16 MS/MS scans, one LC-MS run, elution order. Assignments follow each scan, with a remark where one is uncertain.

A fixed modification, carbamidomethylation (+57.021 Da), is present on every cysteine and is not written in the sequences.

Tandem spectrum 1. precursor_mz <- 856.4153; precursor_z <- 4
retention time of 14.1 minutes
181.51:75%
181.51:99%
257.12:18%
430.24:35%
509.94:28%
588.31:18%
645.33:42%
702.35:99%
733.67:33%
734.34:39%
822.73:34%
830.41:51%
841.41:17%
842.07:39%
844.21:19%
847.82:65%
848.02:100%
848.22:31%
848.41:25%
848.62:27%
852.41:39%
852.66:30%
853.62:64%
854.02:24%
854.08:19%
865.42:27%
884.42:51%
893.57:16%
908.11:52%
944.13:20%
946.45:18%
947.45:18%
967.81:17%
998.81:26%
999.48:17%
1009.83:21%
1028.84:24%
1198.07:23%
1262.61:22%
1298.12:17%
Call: GPGGAGPPDQLKPGSGSRPGTSSGYAGAGAGAGGSAPASR (prob. 0.60)
Labelled peaks: {"y4": 430.24, "y6 +SA": 588.31, "y7 +G": 645.33, "y8 +G": 702.35, "y10 +GA": 830.41, "b11": 947.45, "b29^3": 841.41, "y11-NH3": 884.42, "internal AGAG": 257.12}

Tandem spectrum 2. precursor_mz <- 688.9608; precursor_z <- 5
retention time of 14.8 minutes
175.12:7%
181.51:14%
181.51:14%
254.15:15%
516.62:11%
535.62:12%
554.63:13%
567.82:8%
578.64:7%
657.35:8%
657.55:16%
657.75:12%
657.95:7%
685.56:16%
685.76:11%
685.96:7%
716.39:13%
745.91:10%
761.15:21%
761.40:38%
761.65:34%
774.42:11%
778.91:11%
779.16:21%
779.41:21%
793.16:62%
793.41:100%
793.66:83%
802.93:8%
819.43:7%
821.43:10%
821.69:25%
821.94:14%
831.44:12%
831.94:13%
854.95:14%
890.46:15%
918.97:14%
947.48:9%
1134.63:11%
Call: GTIGAGGGGGGGSRRPLSAAAAGGGGGGGKPAHLDLVVDR (prob. 0.60)
Labelled peaks: {"y1 +R": 175.12, "y6": 716.39, "y10": 1134.63, "y10^2": 567.82, "y15^2": 745.91, "y16^2 +G": 774.42, "y16^3": 516.62, "y17^2 +G": 802.93, "y17^3": 535.62, "y18^2 +G": 831.44, "y18^3": 554.63, "y38^5": 657.35, "b20^2": 819.43, "b21^2 +A": 854.95, "b22^2 +A": 890.46, "b23^2 +G": 918.97, "b24^2 +G": 947.48, "b3-H2O": 254.15, "p-NH3^5": 685.56, "y38^5 isotope": 657.55, "y38^5 2nd isotope": 657.75, "y38^5 3rd isotope": 657.95, "p-NH3^5 isotope": 685.76, "p-NH3^5 2nd isotope": 685.96, "y18^2 isotope": 831.94}

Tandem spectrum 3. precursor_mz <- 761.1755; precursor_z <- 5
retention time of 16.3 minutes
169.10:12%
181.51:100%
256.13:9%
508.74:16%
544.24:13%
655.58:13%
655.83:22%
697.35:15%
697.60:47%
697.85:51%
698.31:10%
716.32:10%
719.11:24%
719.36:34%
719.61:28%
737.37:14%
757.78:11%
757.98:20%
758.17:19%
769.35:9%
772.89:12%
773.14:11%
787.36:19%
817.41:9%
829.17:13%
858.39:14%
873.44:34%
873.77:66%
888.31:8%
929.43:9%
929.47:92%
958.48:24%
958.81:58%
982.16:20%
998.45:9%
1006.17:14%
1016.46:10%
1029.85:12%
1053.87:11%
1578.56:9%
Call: AADGSAATAAAASPAPAPAPKPAPLHM(+15.99)TFDDGRGDGDVLK (prob. 0.60)
Labelled peaks: {"y23^3": 817.41, "y27^3": 929.47, "y28^3 +S": 958.48, "y29^3 +A": 982.16, "b7": 544.24, "b9 +TA": 716.32, "b10 +A": 787.36, "b11 +A": 858.39, "b12 +A": 929.43, "b13 +S": 1016.46, "b21^2": 873.44, "b9-H2O": 698.31, "b10-H2O": 769.35, "b13-H2O": 998.45, "internal ASP": 256.13, "y28^3 isotope": 958.81}

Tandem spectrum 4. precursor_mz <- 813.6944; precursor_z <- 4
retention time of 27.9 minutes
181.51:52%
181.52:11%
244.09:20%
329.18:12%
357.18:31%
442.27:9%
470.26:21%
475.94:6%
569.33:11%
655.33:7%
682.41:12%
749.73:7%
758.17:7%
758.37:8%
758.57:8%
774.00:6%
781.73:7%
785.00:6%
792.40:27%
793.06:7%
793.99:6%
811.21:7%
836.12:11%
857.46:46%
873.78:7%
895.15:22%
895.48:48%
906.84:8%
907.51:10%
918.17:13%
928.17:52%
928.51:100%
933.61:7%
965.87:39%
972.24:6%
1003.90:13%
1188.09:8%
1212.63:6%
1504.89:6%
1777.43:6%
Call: GADLIVIPAGVPRKPGM(+15.99)TRDDLFNTNAGIVK (prob. 0.60)
Labelled peaks: {"y24^3": 857.46, "y25^3 +I": 895.15, "y26^3 +V": 928.17, "y27^3 +I": 965.87, "b3 +GAD": 244.09, "b4 +L": 357.18, "b5 +I": 470.26, "b6 +V": 569.33, "b7 +I": 682.41, "a4": 329.18, "a5": 442.27, "y25^3 isotope": 895.48, "y26^3 isotope": 928.51}

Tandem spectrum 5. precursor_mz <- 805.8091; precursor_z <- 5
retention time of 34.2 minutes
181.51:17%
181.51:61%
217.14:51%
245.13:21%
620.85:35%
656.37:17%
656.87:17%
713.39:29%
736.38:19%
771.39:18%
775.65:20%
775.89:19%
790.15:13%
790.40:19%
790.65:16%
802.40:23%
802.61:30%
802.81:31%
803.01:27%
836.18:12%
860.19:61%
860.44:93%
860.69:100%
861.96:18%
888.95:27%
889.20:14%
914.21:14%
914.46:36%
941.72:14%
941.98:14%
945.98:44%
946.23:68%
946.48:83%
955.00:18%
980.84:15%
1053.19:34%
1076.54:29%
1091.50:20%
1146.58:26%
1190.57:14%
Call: unidentified

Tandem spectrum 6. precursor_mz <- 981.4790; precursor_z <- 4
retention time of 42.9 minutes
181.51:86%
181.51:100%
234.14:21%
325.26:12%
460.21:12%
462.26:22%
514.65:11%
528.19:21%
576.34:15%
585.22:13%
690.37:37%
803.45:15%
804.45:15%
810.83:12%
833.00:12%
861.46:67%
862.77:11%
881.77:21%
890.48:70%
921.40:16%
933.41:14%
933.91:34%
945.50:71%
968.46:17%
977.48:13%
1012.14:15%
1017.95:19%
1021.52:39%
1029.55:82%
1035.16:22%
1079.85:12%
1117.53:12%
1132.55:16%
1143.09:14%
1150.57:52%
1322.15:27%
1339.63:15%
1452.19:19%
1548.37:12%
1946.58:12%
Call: KKELVLGDLGEGGDAPAAPAPAPEADDGMEMSLDLDLSK (prob. 0.90)
Chemical formula: C167H272N42O62S2
Intensity explained: 50%
Organism: Chlamydomonas reinhardtii
Stretches of unproven order: K1-A18, P19-A20, P21-A22, P23-M29, D34-L35, D36-L37, S38-K39
Labelled peaks: {"y2 +SK": 234.14, "y4 +DL": 462.26, "y6 +DL": 690.37, "y7 +L": 803.45, "y8 +S": 890.48, "y9 +M": 1021.52, "y10 +E": 1150.57, "y17^2": 933.41, "b18^2": 861.46, "b20^2 +PA": 945.50, "b22^2 +PA": 1029.55, "y10-H2O": 1132.55, "internal PEADD": 528.19, "internal PEADDG": 585.22, "y7 isotope": 804.45}

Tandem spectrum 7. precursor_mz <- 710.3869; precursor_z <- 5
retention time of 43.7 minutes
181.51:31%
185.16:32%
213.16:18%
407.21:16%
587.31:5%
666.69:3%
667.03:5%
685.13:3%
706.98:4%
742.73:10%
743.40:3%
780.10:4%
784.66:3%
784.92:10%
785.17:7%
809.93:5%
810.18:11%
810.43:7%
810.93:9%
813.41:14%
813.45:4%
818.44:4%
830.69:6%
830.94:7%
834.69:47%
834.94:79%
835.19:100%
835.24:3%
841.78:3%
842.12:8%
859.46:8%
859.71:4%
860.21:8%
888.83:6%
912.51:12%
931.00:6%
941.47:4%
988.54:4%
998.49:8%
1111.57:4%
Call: LVVTPLTDRCYRTLISAIHLNLGGAPEGPAGTGK (prob. 0.60)
Labelled peaks: {"y7": 587.31, "y9 +PE": 813.41, "y9^2": 407.21, "y11 +GA": 941.47, "y12 +G": 998.49, "y13 +L": 1111.57, "b2 +LV": 213.16, "b24^3": 888.83, "b25^3 +A": 912.51, "a2": 185.16, "p-NH3^5": 706.98}

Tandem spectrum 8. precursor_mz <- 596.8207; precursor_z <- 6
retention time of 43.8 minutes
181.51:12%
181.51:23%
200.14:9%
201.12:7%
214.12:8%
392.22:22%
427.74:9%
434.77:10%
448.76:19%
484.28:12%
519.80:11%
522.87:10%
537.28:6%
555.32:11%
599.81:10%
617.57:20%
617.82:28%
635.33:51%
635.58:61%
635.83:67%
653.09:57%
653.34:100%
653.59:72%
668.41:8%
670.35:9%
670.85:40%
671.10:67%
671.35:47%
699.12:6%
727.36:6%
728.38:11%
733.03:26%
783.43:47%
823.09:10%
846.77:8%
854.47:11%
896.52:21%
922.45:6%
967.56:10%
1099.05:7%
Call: IGREVLDLAAAAAKPGVTTDELDRIVHEAM(+15.99)IER (prob. 0.90)
Chemical formula: C153H259N45O51S
Intensity explained: 23%
Organism: Chlamydomonas reinhardtii
Stretches of unproven order: I1-V5, A12-K14, P15-R33
Labelled peaks: {"y19^2": 1099.05, "y19^3": 733.03, "y22^3 +AAK": 823.09, "y23^3 +A": 846.77, "b5": 555.32, "b6 +L": 668.41, "b7 +D": 783.43, "b7^2": 392.22, "b8 +L": 896.52, "b8^2": 448.76, "b9 +A": 967.56, "b9^2": 484.28, "b10^2 +A": 519.80, "internal AAA": 214.12}

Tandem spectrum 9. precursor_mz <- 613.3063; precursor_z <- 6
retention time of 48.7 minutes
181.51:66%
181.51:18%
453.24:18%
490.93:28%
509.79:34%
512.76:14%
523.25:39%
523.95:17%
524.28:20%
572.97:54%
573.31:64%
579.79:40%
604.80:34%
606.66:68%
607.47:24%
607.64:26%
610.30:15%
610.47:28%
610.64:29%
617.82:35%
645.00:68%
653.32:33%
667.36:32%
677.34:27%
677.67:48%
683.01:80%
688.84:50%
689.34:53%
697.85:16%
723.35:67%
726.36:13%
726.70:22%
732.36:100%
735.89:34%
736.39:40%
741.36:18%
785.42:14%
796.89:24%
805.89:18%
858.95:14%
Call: EGEHVFGVAHIFASFNDTFVHVTDLSGRETISR (prob. 0.90)
Chemical formula: C164H244N46O51
Intensity explained: 74%
Organism: Chlamydomonas reinhardtii
Stretches of unproven order: E1-A13, T23-D24, S26-R33
Labelled peaks: {"y8^2": 453.24, "y9^2 +L": 509.79, "y11^2 +TD": 617.82, "y12^2 +V": 667.36, "y13^2 +H": 735.89, "y13^3": 490.93, "y14^2 +V": 785.42, "y14^3": 523.95, "y15^2 +F": 858.95, "y15^3": 572.97, "y16^3 +T": 606.66, "y17^3 +D": 645.00, "y18^3 +N": 683.01, "b13^2": 697.85, "b14^2 +S": 741.36, "b10-H2O^2": 523.25, "b11-H2O^2": 579.79, "b12-H2O^2": 653.32, "b13-H2O^2": 688.84, "b14-H2O^2": 732.36, "b15-H2O^2": 805.89, "p-H2O^6": 610.30, "p-NH3^6": 610.47, "y14^3 isotope": 524.28, "y15^3 isotope": 573.31, "p-NH3^6 isotope": 610.64, "b13-H2O^2 isotope": 689.34, "y13^2 isotope": 736.39}

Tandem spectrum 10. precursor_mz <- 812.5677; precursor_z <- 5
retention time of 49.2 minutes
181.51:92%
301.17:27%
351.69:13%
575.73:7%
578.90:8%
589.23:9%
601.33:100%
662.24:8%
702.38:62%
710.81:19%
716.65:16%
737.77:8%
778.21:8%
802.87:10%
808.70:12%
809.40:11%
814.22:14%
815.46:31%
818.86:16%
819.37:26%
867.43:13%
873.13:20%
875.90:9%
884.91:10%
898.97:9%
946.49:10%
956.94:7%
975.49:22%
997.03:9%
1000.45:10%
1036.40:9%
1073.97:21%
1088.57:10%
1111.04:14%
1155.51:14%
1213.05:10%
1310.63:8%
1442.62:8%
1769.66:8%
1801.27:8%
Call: TKTCQVNICDAEIAYSYEYIGNCGCLCITPLTDR (prob. 0.90)
Chemical formula: C170H268N46O59S5
Intensity explained: 54%
Stretches of unproven order: T1-E12, I13-A14, Y15-E18, G21-C25, P30-R34
Labelled peaks: {"y5": 601.33, "y5^2": 301.17, "y6 +T": 702.38, "y6^2": 351.69, "y7 +I": 815.46, "y8 +C": 975.49, "y9 +L": 1088.57, "y14^2": 818.86, "y16^2 +YI": 956.94, "b12^2": 710.81, "b14^2 +IA": 802.87, "b18^2": 1073.97, "b19^2 +Y": 1155.51, "b17-H2O^2": 1000.45, "y14^2 isotope": 819.37}

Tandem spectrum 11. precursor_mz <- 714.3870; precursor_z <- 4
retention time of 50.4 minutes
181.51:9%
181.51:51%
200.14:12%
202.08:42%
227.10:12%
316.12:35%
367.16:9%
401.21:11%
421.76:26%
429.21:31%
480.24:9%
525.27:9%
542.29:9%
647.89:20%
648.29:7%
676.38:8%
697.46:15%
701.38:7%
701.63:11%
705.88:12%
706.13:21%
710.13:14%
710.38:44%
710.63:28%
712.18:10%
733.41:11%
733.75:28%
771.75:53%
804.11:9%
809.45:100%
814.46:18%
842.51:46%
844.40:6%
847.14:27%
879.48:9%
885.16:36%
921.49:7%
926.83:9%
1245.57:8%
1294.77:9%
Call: SNNLLDTARIEGEFPELLPIKESLR (prob. 0.90)
Chemical formula: C126H208N34O41
Intensity explained: 73%
Organism: Chlamydomonas reinhardtii
Stretches of unproven order: S1-N2, T7-E11, G12-F14, P15-L18, P19-R25
Labelled peaks: {"y7": 842.51, "y7^2": 421.76, "y11": 1294.77, "y11^2": 647.89, "y14^2 +GEF": 814.46, "y19^3": 733.41, "y20^3 +D": 771.75, "y21^3 +L": 809.45, "y22^3 +L": 847.14, "y23^3 +N": 885.16, "b2 +SN": 202.08, "b3 +N": 316.12, "b4 +L": 429.21, "b5 +L": 542.29, "b5-NH3": 525.27, "a4": 401.21, "p-NH3^4": 710.13, "internal PE": 227.10, "p-NH3^4 isotope": 710.38, "p-NH3^4 2nd isotope": 710.63, "y19^3 isotope": 733.75}

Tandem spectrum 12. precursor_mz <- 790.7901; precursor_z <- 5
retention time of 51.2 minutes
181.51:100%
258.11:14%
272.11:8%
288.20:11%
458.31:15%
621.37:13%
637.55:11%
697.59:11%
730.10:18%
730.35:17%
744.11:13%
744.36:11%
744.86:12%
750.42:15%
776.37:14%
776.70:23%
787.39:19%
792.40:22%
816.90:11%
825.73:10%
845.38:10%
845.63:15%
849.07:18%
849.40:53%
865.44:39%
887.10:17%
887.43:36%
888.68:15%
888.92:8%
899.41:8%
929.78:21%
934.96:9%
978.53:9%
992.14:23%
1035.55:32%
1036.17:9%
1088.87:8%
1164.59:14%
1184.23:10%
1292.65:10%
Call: LPNPEAAMQHDAEKHGFDLPQFAIQEGLDEYGIIR (prob. 0.90)
Chemical formula: C176H265N47O55S
Intensity explained: 39%
Organism: Chlamydomonas reinhardtii
Stretches of unproven order: L1-Q21, F22-A23, G32-I33, I34-R35
Labelled peaks: {"y2 +IR": 288.20, "y4 +GI": 458.31, "y5 +Y": 621.37, "y6 +E": 750.42, "y7 +D": 865.44, "y8 +L": 978.53, "y9 +G": 1035.55, "y10 +E": 1164.59, "y11 +Q": 1292.65, "b21^3": 776.37, "b23^3 +FA": 849.07, "p-NH3^5": 787.39, "b21^3 isotope": 776.70, "b23^3 isotope": 849.40}

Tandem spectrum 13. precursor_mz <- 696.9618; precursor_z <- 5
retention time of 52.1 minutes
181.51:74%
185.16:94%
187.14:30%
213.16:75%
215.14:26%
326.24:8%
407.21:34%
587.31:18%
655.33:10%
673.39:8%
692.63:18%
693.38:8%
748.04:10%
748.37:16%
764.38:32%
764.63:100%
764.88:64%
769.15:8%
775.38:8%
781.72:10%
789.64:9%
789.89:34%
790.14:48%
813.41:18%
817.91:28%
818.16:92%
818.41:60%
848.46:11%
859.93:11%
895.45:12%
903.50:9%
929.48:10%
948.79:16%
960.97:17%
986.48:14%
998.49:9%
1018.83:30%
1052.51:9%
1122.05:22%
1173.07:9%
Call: LVITPLTERAFSTMMAAVHLHYGGAPEGPAGTGK (prob. 0.90)
Chemical formula: C155H246N42O45S2
Intensity explained: 33%
Stretches of unproven order: L1-V2, T7-M14, A17-Y22, G23-A25, P26-E27, G28-K34
Labelled peaks: {"y7": 587.31, "y9 +PE": 813.41, "y9^2": 407.21, "y12 +GGA": 998.49, "y18^2": 859.93, "y19^2 +A": 895.45, "y20^2 +M": 960.97, "y28^3": 948.79, "y29^3 +L": 986.48, "y30^3 +P": 1018.83, "y31^3 +T": 1052.51, "b2 +LV": 213.16, "b3 +I": 326.24, "a2": 185.16}

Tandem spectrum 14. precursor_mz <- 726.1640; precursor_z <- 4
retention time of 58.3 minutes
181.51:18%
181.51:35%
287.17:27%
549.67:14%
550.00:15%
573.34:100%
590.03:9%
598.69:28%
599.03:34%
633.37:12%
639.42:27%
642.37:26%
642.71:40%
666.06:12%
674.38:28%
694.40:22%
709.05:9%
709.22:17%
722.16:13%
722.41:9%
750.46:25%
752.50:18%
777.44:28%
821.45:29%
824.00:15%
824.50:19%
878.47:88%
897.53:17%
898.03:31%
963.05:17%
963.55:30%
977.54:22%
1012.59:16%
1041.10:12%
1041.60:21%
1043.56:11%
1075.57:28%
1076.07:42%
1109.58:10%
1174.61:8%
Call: KLAVNLIPFPRLHFFMVGFTPLTSR (prob. 0.90)
Chemical formula: C140H217N35O30S
Intensity explained: 81%
Organism: Chlamydomonas reinhardtii
Stretches of unproven order: K1-L6, P8-H13, P21-R25
Labelled peaks: {"y5": 573.34, "y5^2": 287.17, "y6 +T": 674.38, "y7 +F": 821.45, "y8 +G": 878.47, "y9 +V": 977.54, "y18^2": 1075.57, "b6": 639.42, "b7 +I": 752.50, "b13^2": 750.46, "b14^2 +F": 824.00, "b14^3": 549.67, "b15^2 +F": 897.53, "b15^3": 598.69, "b16^2 +M": 963.05, "b16^3": 642.37, "b17^2 +V": 1012.59, "b18^2 +G": 1041.10, "b18^3": 694.40, "b14^3 isotope": 550.00, "b15^3 isotope": 599.03, "b16^3 isotope": 642.71, "b14^2 isotope": 824.50, "b15^2 isotope": 898.03, "b16^2 isotope": 963.55, "b18^2 isotope": 1041.60, "y18^2 isotope": 1076.07}

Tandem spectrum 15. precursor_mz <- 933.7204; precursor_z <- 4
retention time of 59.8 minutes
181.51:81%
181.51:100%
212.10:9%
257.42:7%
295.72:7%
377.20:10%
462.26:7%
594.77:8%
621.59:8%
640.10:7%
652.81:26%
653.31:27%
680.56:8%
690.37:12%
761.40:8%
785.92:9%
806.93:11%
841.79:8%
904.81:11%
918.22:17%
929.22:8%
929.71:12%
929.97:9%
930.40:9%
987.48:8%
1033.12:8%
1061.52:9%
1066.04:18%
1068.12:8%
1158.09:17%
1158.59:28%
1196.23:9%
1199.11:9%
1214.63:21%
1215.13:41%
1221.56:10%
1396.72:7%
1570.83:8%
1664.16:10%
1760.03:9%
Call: MLNEDELRDAVLLVFANKQDLPNAM(+15.99)NAAEITEK (prob. 0.60)
Labelled peaks: {"y3 +TEK": 377.20, "y6 +AEI": 690.37, "y7 +A": 761.40, "y12^2": 652.81, "y18^2": 987.48, "b20^2": 1158.09, "b21^2 +L": 1214.63, "y21-NH3^2": 1158.59, "y22-NH3^2": 1215.13, "p-H2O^4": 929.22, "y12^2 isotope": 653.31}

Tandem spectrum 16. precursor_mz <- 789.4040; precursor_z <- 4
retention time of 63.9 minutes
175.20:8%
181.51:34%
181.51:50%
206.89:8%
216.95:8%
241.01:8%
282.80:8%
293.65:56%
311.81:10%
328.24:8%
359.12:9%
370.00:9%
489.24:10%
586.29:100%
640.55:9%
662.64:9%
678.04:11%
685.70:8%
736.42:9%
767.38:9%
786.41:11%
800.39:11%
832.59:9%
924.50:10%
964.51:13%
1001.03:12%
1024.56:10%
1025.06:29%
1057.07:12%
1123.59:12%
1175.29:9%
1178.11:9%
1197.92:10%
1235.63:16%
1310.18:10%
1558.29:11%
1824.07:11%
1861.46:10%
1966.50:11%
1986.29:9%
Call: DLTSVNNDTFPVIIRLEALNEDVPGEAGR (prob. 0.60)
Labelled peaks: {"y5": 489.24, "y6 +P": 586.29, "y6^2": 293.65, "y8 +DV": 800.39, "y19^2": 1024.56, "b17^2": 964.51, "b21^2": 1178.11, "b22^2 +D": 1235.63, "internal NED": 359.12}

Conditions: Source species: Chlamydomonas reinhardtii. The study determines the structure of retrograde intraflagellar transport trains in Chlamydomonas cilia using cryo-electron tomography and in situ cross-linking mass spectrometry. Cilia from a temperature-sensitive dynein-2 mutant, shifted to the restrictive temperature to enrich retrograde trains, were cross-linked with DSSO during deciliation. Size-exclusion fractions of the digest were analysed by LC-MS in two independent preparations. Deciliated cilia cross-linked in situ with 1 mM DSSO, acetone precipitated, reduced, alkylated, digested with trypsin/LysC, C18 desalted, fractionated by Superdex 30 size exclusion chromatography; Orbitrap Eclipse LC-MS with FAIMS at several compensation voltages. Experimental condition: strain: CC-4422 (dhc1b-3, mt+); genotype: dhc1b-3 temperature-sensitive dynein-2 heavy chain mutant; material: cilia; treatment: 34 °C for 10 hours, in situ DSSO cross-linking; medium: Tris-acetate-phosphate (TAP); extract: DSSO cross-linked peptides, size exclusion chromatography fraction; fraction: SEC A4. Digestion of the proteins employed trypsin. Run on Orbitrap Eclipse.